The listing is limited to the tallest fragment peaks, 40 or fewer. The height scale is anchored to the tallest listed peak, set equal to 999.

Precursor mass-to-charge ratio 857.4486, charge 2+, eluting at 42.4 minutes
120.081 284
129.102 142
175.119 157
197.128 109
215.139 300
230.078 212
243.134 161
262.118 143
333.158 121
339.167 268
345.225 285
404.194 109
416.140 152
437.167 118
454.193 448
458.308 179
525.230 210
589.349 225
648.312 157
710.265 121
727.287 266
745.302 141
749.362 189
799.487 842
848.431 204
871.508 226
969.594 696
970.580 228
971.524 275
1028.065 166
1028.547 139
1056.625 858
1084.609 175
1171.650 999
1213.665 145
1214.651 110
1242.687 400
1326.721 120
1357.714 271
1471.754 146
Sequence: ELNDADSIGPIMLGLR
Confidence: high
Mods: none
Chemical formula: C73H124N20O25S
Calculated monoisotopic mass: 1712.8767 Da
Precursor error: +3.5 ppm
Backbone bonds with an ion: 11 of 15
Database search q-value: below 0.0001
Protein match: Malic protein NAD-binding protein (Celly_1875, F0RCK1)
Residues the ladder does not order: E1-L2, I8-G9, P10-I11, G14-L15
Peak annotations:
120.081 284 "?"
129.102 142 "?"
175.119 157 "y(1)"
197.128 109 "?"
215.139 300 "a(2)"
230.078 212 "internal-ND"
243.134 161 "b(2)"
262.118 143 "?"
333.158 121 "?"
339.167 268 "b(3)-H2O"
345.225 285 "y(3)"
404.194 109 "?"
416.140 152 "internal-NDAD"
437.167 118 "?"
454.193 448 "b(4)-H2O"
458.308 179 "y(4)"
525.230 210 "b(5)-H2O"
589.349 225 "y(5)"
648.312 157 "?"
710.265 121 "?"
727.287 266 "b(7)-H2O"
745.302 141 "b(7)"
749.362 189 "?"
799.487 842 "y(7)"
848.431 204 "?"
871.508 226 "?"
969.594 696 "y(9)"
970.580 228 "?"
971.524 275 "?"
1028.065 166 "?"
1028.547 139 "?"
1056.625 858 "y(10)"
1084.609 175 "?"
1171.650 999 "y(11)"
1213.665 145 "?"
1214.651 110 "?"
1242.687 400 "y(12)"
1326.721 120 "?"
1357.714 271 "y(13)"
1471.754 146 "y(14)"

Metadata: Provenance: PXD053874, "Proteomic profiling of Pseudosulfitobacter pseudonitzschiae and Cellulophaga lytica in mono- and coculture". The study covers Cellulophaga lytica and Pseudosulfitobacter pseudonitzschiae. Recorded for this sample: material: cells from agar colonies; medium: RMAR agar (1.2% agar). Protein cleavage by trypsin. Measured on Orbitrap Exploris 480 (HCD).